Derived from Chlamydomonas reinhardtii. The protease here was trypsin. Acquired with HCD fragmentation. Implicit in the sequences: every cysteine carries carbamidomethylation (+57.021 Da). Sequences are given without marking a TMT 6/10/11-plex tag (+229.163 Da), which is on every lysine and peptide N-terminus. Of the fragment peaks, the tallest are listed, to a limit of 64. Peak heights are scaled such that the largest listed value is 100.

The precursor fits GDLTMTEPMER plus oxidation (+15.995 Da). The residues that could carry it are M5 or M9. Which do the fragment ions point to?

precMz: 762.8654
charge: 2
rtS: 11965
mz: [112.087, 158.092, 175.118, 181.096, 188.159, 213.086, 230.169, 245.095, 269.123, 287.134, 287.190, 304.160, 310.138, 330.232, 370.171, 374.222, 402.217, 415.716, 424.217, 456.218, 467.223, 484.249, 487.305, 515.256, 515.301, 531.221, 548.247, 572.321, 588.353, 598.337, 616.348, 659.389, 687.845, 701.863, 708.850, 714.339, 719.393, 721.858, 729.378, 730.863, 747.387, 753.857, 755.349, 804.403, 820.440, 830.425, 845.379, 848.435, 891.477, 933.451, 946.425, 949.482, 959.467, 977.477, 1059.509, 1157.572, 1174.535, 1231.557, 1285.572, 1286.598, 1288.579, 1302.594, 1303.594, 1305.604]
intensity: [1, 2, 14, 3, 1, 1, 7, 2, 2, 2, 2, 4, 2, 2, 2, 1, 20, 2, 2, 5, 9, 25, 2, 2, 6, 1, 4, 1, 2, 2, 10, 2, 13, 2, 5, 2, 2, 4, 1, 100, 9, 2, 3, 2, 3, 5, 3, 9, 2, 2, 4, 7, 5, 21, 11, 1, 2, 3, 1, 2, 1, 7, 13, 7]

The modification must be on M9, not on M5, to fit b5 at 747.387, b6 at 848.435 and b7 at 977.477. The location is M9: GDLTMTEPM[Oxidation]ER.

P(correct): 0.99
Marked peaks:
- 730.863: precursor-64^2+
- 484.249: y4-64
- 977.477: b7
- 402.217: b2
- 175.118: y1
- 1059.509: y9-64
- 616.348: b4
- 848.435: b6
- 747.387: b5
- 949.482: a7
- 230.169: cleaved tag
- 515.301: b3
- 959.467: b7-18
- 830.425: b6-18
- 946.425: y8-64
- 304.160: y2
- 548.247: y4
- 845.379: y7-64
- 820.440: a6
- 598.337: b4-18
- 287.190: b1
- 158.092: y1-17
- 588.353: a4
- 719.393: a5
- 714.339: y6-64
- 287.134: y2-17
- 487.305: a3
- 1174.535: y10-64
- 753.857: precursor-18^2+
- 531.221: y4-17
- 112.087: R-17 immonium
- 1157.572: b9-64
- 374.222: a2
- 729.378: b5-18